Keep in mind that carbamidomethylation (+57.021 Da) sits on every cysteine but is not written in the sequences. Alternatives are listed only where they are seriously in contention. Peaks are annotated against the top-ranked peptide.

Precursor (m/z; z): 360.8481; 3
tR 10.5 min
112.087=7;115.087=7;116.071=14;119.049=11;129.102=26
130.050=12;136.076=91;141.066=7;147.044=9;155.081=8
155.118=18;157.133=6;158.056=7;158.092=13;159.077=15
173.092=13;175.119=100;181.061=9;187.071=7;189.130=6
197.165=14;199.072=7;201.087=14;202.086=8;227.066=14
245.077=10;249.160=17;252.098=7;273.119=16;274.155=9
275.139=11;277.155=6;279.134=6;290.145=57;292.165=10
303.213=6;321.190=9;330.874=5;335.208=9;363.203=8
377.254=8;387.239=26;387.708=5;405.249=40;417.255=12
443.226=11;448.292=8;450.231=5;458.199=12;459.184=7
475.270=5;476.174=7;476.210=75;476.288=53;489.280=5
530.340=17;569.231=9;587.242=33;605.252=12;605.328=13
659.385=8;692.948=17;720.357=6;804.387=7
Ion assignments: 112.087 (imm(R-NH3)), 136.076 (imm(Y)), 158.092 (y1-NH3), 159.077 (int. DA-CO), 173.092 (int. AE-CO), 175.119 (y1), 187.071 (int. DA), 201.087 (int. AE), 227.066 (int. ED-H2O), 245.077 (int. ED), 249.160 (int. YI-CO), 273.119 (y2-NH3), 274.155 (b2-H2O), 275.139 (b2-NH3), 277.155 (int. YI), 290.145 (y2), 292.165 (b2), 377.254 (a3), 387.239 (b3-H2O), 405.249 (b3), 448.292 (a4), 458.199 (y4-H2O), 459.184 (y4-NH3), 476.210 (y4), 476.288 (b4), 587.242 (y5-H2O), 605.252 (y5), 605.328 (b5), 720.357 (b6)
Possible sequences: {"KYIAEDADR": 0.99}
Modifications: none | Calculated monoisotopic mass: 1079.5247 Da | Intensity explained: 68% | Bonds covered: 7 of 8 | Observed mass: 1079.522 Da | Order not fixed by the main ion series: K1-Y2

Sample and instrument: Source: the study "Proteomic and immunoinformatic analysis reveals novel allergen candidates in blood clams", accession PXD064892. The enzyme used for digestion was trypsin. Instrument used: Orbitrap Exploris 240.